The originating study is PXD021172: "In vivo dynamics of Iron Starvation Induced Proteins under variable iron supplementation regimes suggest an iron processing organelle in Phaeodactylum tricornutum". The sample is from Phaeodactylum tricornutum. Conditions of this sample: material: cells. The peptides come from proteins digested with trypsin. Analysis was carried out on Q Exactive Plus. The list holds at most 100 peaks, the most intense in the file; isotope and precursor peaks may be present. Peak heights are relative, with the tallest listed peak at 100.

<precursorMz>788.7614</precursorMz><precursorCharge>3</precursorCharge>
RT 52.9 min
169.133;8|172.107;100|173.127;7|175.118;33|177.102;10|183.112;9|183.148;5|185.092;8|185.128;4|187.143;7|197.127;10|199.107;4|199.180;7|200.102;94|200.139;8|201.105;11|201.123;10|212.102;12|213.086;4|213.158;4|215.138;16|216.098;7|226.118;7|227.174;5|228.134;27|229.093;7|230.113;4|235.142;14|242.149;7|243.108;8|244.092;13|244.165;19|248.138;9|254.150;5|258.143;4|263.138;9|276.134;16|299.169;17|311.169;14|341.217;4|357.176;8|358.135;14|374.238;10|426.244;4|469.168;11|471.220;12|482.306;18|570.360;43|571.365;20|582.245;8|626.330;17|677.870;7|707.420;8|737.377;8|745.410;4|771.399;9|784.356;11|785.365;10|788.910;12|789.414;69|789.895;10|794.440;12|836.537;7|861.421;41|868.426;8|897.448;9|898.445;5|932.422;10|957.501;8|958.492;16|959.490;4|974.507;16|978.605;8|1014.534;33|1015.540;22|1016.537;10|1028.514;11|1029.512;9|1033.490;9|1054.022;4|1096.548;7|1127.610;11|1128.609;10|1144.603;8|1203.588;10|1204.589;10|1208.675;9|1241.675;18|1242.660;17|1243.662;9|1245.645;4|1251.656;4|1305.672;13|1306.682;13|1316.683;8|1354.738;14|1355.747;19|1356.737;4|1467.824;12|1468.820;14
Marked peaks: 374.24 y3, 570.36 y5, 707.42 y6, 794.44 y7, 957.50 y8, 1014.53 y9, 1127.61 y10, 1241.68 y11, 1354.74 y12, 677.87 y12^2+, 1467.82 y13, 200.10 b2, 299.17 b3, 784.36 b7, 897.45 b8, 172.11 a2, 311.17 PVN internal, 341.22 ILN internal, 357.18 NEI internal, 358.14 NNE internal, 471.22 NNEI internal, 201.11 b2 isotope, 571.37 y5 isotope, 785.37 b7 isotope, 898.45 b8 isotope, 1015.54 y9 isotope, 1016.54 y9 2nd isotope, 1128.61 y10 isotope, 1355.75 y12 isotope, 1468.82 y13 isotope
Shortlist:
1. [+57.0215]-AAVQNNEIILNLGYSHPVNIK: likely